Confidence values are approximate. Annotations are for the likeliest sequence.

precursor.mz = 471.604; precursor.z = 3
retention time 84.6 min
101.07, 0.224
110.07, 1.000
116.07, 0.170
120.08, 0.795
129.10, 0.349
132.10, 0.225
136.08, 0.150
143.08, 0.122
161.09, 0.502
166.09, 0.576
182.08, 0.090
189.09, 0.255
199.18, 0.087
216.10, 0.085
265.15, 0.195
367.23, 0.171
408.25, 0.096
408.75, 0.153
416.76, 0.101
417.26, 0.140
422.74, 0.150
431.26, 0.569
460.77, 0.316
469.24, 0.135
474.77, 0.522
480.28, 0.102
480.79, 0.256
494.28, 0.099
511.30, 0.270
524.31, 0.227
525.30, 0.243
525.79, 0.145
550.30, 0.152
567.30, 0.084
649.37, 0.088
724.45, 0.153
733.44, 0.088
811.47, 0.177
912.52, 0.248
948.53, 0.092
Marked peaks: {"101.07": "immonium Q", "110.07": "immonium H", "120.08": "immonium F", "161.09": "a2+", "166.09": "y1+", "189.09": "b2+", "216.10": "SQ internal", "265.15": "y2+", "525.30": "b9++", "912.52": "b8+"}
Call: TSQVIRNLHVVF, probability 0.90
Monoisotopic mass: 1411.7936 Da
Matched intensity: 43%

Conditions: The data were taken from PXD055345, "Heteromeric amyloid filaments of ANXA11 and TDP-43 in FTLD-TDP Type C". Sample origin: Homo sapiens. Experimental condition: material: prefrontal cortex, sarkosyl-insoluble filament extract; clinical group: FTLD-TDP type C; extract: sarkosyl-insoluble, chymotrypsin digest; fraction: 4. Proteins were digested with chymotrypsin. For these measurements the instrument was Q Exactive Plus and fragmentation was done by HCD.